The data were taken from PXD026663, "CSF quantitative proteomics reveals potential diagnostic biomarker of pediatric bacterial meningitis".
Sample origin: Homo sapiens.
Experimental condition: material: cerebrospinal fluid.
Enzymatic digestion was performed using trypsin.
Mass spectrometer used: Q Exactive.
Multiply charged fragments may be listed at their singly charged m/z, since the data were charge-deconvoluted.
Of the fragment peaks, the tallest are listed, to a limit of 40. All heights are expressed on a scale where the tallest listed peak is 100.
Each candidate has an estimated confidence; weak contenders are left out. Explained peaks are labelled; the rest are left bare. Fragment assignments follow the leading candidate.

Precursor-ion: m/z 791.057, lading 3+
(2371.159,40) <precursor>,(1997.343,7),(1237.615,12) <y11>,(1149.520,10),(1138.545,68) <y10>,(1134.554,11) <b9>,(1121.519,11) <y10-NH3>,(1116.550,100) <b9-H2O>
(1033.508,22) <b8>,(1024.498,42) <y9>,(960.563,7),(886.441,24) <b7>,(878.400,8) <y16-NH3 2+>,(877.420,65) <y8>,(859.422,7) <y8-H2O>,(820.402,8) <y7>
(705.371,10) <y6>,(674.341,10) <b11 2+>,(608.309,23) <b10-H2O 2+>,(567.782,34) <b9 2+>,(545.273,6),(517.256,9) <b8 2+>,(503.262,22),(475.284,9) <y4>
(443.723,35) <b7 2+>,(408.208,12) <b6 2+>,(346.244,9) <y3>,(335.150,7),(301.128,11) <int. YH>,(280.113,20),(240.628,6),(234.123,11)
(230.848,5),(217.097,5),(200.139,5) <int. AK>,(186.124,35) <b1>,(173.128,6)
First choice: [Carbamidomethyl]-KLYHSEAFTVNFGDTEEAKK (confidence 85%); or K[Carbamidomethyl]LYHSEAFTVNFGDTEEAKK (confidence 5%)
Monoisotopic mass: 2370.1492 Da
Bonds covered: 12 of 19
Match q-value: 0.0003
Protein: Alpha-1-antitrypsin (SERPINA1, P01009)
Location: 160-179
Organism: Homo sapiens
Neutral mass: 2370.149 Da
Order not fixed by the main ion series: L2-E6, T15-E16, A18-K20